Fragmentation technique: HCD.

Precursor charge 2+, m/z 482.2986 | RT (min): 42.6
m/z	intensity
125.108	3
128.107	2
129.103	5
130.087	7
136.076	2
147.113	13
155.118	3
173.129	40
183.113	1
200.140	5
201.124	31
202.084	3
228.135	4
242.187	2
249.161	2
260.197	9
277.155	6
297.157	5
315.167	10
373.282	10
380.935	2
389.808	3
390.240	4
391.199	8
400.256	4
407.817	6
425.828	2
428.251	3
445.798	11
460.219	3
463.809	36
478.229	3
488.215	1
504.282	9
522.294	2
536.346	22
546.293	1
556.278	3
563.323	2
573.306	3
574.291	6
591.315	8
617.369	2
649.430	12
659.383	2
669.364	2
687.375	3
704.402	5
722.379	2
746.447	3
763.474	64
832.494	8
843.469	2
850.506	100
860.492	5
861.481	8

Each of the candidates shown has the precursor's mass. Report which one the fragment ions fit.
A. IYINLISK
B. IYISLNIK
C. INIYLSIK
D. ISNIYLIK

Option D. b and y ions with a match: 6 for A, 6 for B, 7 for C and 12 for D.

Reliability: very high, 99%
Matched peaks:
850.506 y7
763.474 y6
173.129 a2
201.124 b2
536.346 y4
147.113 y1
649.430 y5
315.167 b3
373.282 y3
504.282 internal-NIYL
260.197 y2
832.494 y7-H2O
391.199 internal-NIY
591.315 b5
130.087 y1-NH3
277.155 internal-IY
574.291 b5-NH3
129.103 y1-H2O
200.140 internal-NI-CO
704.402 b6
297.157 b3-H2O
390.240 internal-IYL
228.135 internal-NI
400.256 a4
478.229 internal-SNIY
202.084 internal-SN
573.306 b5-H2O
746.447 y6-NH3
687.375 b6-NH3
428.251 b4
249.161 internal-IY-CO
136.076 imm. Y
563.323 a5
242.187 y2-H2O
183.113 b2-H2O